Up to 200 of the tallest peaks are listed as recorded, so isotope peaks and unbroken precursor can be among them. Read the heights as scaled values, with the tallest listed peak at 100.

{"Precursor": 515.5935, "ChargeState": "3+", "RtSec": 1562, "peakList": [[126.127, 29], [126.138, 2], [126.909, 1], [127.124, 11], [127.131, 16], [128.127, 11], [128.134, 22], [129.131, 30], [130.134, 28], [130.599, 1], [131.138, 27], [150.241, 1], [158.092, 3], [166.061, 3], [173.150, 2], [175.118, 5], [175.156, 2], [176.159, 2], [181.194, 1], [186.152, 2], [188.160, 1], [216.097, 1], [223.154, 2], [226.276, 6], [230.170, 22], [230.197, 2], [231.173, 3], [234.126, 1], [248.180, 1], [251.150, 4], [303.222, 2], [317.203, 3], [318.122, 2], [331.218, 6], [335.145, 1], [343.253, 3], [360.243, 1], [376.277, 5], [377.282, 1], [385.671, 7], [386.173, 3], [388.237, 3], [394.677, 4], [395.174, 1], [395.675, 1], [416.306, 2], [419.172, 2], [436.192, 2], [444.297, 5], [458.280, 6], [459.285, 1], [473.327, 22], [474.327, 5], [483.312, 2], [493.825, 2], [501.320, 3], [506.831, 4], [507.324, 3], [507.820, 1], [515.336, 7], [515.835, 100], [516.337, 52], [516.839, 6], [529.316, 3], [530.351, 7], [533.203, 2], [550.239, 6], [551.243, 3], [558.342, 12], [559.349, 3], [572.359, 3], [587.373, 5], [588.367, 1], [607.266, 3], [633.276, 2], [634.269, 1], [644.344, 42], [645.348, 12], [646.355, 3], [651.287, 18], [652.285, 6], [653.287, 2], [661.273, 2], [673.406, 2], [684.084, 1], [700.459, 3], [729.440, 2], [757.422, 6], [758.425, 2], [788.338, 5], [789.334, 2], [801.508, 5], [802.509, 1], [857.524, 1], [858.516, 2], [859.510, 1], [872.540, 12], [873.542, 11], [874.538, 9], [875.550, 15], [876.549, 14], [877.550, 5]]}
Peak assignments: 175.118 = y1 +R | 335.145 = y2 +C(cam) | 436.192 = y3 +T | 550.239 = y4 +N | 651.287 = y5 +T | 788.338 = y6 +H | 394.677 = y6++ | 343.253 = b1 +(tmt)-L | 458.280 = b2 +D | 529.316 = b3 +A | 644.344 = b4 +D | 757.422 = b5 +I | 158.092 = y1-NH3 | 318.122 = y2-NH3 | 419.172 = y3-NH3 | 533.203 = y4-NH3 | 633.276 = y5-H2O | 634.269 = y5-NH3 | 385.671 = y6-H2O++ | 501.320 = a3 | 230.170 = intact tag | 126.127 = tag reporter | 127.124 = tag reporter | 127.131 = tag reporter | 128.127 = tag reporter | 128.134 = tag reporter | 129.131 = tag reporter | 130.134 = tag reporter | 131.138 = tag reporter | 231.173 = intact tag M+1 | 386.173 = y6-H2O++ M+1 | 395.174 = y6++ M+1 | 395.675 = y6++ M+2 | 459.285 = b2 M+1 | 551.243 = y4 M+1 | 645.348 = b4 M+1 | 646.355 = b4 M+2 | 652.285 = y5 M+1 | 653.287 = y5 M+2 | 758.425 = b5 M+1
Rank 1: (tmt)-LDADIHTNTC(cam)R
Match probability: 99%
Monoisotopic mass: 1543.7616 Da; Error: -1.9 ppm; Bond coverage: 10 of 10; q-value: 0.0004; Protein: Selenocysteine-specific elongation factor (EEFSEC, P57772); Location: 433-443; Species: Homo sapiens; Residues whose order the peaks leave open: none

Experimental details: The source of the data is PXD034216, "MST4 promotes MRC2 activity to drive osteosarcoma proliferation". The sample was taken from Homo sapiens. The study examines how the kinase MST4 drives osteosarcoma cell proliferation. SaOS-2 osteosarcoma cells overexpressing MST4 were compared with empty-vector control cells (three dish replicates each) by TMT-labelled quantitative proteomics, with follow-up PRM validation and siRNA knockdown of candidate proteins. Proteolysis was carried out with trypsin. Recorded with HCD fragmentation (instrument: Orbitrap Fusion).